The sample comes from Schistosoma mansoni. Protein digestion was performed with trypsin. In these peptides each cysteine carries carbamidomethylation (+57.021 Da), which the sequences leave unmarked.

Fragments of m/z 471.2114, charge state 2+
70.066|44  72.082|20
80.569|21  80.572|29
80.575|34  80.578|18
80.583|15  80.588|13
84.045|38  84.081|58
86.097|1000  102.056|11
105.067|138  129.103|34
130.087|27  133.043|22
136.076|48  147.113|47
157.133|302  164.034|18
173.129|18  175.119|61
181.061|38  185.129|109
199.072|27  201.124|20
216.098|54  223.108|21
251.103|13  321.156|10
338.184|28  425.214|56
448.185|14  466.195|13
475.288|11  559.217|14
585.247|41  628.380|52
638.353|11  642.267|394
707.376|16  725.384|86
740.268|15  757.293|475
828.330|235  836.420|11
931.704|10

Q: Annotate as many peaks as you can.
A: y1 (175.119) | y2 (338.184) | y3 (425.214) | y4 (585.247) | y5 (642.267) | y6 (757.293) | y7 (828.330) | b2 (185.129) | y2-NH3 (321.156) | y6-NH3 (740.268) | a2 (157.133) | SY-CO internal (223.108) | SY internal (251.103) | imm L/I (86.097) | imm C(cam) (133.043) | imm Y (136.076)

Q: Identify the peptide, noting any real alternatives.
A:
1. LADGCSYR 99%

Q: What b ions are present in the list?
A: b2.